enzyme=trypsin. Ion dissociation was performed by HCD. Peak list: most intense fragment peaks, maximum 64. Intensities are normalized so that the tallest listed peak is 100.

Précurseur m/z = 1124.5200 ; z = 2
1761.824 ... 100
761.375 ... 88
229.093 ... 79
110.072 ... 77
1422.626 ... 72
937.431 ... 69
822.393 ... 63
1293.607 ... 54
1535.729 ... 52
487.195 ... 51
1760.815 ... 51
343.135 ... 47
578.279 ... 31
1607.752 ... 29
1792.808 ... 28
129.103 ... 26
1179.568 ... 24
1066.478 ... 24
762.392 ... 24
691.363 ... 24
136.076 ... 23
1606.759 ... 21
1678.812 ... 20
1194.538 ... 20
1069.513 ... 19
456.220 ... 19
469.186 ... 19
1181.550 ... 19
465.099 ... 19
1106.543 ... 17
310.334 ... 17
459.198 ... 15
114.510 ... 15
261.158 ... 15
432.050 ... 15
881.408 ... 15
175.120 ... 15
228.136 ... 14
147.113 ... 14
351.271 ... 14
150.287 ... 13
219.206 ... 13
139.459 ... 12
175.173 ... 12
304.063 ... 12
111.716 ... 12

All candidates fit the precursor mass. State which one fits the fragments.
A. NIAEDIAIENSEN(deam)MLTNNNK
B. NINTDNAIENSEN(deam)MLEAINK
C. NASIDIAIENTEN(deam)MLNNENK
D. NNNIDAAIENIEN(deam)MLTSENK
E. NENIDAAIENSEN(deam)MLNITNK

Choose D, NNNIDAAIENIEN(deam)MLTSENK. b and y ions matched in the spectrum: 3 for A, 3 for B, 2 for C, 16 for D and 2 for E.

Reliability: 0.99
Fragment ions: 147.113 y1; 261.158 y2; 578.279 y5; 691.363 y6; 822.393 y7; 937.431 y8; 1066.478 y9; 1179.568 y10; 1293.607 y11; 1422.626 y12; 1535.729 y13; 1606.759 y14; 1792.808 y16; 229.093 b2; 343.135 b3; 456.220 b4; 129.103 y1-H2O; 228.136 internal NI; 1607.752 y14 isotope